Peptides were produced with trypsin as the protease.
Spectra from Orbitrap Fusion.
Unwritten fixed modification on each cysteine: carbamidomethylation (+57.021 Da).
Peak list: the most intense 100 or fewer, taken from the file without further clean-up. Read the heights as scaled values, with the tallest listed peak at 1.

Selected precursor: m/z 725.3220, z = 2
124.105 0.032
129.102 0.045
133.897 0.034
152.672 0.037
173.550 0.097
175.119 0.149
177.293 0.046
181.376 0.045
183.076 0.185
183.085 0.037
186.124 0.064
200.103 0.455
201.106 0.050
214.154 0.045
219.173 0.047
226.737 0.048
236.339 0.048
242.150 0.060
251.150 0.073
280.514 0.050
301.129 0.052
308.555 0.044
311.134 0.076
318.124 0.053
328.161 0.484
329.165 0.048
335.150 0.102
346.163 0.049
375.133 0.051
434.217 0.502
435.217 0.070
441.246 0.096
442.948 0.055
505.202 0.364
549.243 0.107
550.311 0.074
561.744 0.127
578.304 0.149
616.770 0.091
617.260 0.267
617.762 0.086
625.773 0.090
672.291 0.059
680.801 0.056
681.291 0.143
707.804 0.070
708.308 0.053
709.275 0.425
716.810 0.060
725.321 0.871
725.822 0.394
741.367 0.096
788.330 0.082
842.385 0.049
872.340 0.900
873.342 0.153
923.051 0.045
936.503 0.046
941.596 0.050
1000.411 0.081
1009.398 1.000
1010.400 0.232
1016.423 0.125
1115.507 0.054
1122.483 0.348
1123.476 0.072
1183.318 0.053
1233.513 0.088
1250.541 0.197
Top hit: AQQLHYCDVCR [99%]
Modifications: only the fixed ones
Formula: C59H92N20O19S2
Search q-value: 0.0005
Measured neutral mass: 1448.629 Da
Order not shown by the fragments: A1-Q2
Interpreted peaks: 175.119 -> y1; 335.150 -> y2; 434.217 -> y3; 549.243 -> y4; 709.275 -> y5; 872.340 -> y6; 1009.398 -> y7; 505.202 -> y7²⁺; 1122.483 -> y8; 561.744 -> y8²⁺; 1250.541 -> y9; 625.773 -> y9²⁺; 200.103 -> b2; 328.161 -> b3; 441.246 -> b4; 578.304 -> b5; 741.367 -> b6; 1016.423 -> b8; 318.124 -> y2-NH3; 1233.513 -> y9-NH3; 616.770 -> y9-H2O²⁺; 617.260 -> y9-NH3²⁺; 680.801 -> y10-H2O²⁺; 681.291 -> y10-NH3²⁺; 183.076 -> b2-NH3; 311.134 -> b3-NH3; 550.311 -> a5; 716.810 -> p-NH3²⁺; 725.321 -> p²⁺; 214.154 -> int QL-CO; 242.150 -> int QL; 251.150 -> int LH; 301.129 -> int HY; 375.133 -> int CDV; 201.106 -> b2 iso1; 329.165 -> b3 iso1; 435.217 -> y3 iso1; 617.762 -> y9-NH3²⁺ iso1; 725.822 -> p²⁺ iso1; 873.342 -> y6 iso1; 1010.400 -> y7 iso1